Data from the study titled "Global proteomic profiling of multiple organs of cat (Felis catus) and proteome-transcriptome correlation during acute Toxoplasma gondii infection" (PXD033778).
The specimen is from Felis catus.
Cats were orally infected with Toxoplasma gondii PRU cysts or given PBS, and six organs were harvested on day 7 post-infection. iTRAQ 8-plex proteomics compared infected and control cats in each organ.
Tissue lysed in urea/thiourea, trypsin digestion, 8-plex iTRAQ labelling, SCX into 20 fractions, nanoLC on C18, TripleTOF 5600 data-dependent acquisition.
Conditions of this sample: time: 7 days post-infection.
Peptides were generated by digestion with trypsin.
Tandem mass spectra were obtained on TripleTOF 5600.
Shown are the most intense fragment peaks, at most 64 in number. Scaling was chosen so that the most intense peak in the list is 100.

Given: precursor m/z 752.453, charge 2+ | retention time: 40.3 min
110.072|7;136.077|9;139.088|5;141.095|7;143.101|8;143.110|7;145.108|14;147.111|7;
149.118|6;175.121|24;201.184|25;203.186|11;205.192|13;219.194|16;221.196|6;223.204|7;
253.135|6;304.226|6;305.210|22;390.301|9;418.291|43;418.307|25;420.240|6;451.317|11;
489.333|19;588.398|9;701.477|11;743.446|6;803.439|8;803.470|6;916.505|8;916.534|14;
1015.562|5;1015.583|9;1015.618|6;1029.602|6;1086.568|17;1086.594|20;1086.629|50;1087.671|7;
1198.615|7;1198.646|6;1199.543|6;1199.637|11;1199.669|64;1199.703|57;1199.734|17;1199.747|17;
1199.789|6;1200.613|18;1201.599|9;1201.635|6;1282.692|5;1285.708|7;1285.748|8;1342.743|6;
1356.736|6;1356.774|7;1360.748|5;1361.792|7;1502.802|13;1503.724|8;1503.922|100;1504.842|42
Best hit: (+304.21)-LAVLITNSNVR (90%)
Modifications: an iTRAQ 8-plex tag on the N-terminus
Calculated mass: 1502.9087 Da
Backbone bonds with an ion: 5 of 10
Residues whose order the peaks leave open: I5-V10
Peak annotations:
110.072|7 "none";136.077|9 "none";139.088|5 "none";141.095|7 "none";143.101|8 "none";143.110|7 "none";145.108|14 "none";147.111|7 "none";
149.118|6 "none";175.121|24 "y1";201.184|25 "none";203.186|11 "none";205.192|13 "none";219.194|16 "none";221.196|6 "none";223.204|7 "none";
253.135|6 "none";304.226|6 "none";305.210|22 "intact tag";390.301|9 "a1";418.291|43 "b1";418.307|25 "none";420.240|6 "none";451.317|11 "none";
489.333|19 "b2";588.398|9 "b3";701.477|11 "b4";743.446|6 "p-H2O(2+)";803.439|8 "y7";803.470|6 "none";916.505|8 "none";916.534|14 "y8";
1015.562|5 "none";1015.583|9 "y9";1015.618|6 "none";1029.602|6 "none";1086.568|17 "none";1086.594|20 "none";1086.629|50 "y10";1087.671|7 "none";
1198.615|7 "none";1198.646|6 "none";1199.543|6 "none";1199.637|11 "none";1199.669|64 "none";1199.703|57 "none";1199.734|17 "none";1199.747|17 "none";
1199.789|6 "none";1200.613|18 "none";1201.599|9 "none";1201.635|6 "none";1282.692|5 "none";1285.708|7 "none";1285.748|8 "none";1342.743|6 "none";
1356.736|6 "none";1356.774|7 "none";1360.748|5 "none";1361.792|7 "none";1502.802|13 "none";1503.724|8 "none";1503.922|100 "p";1504.842|42 "none"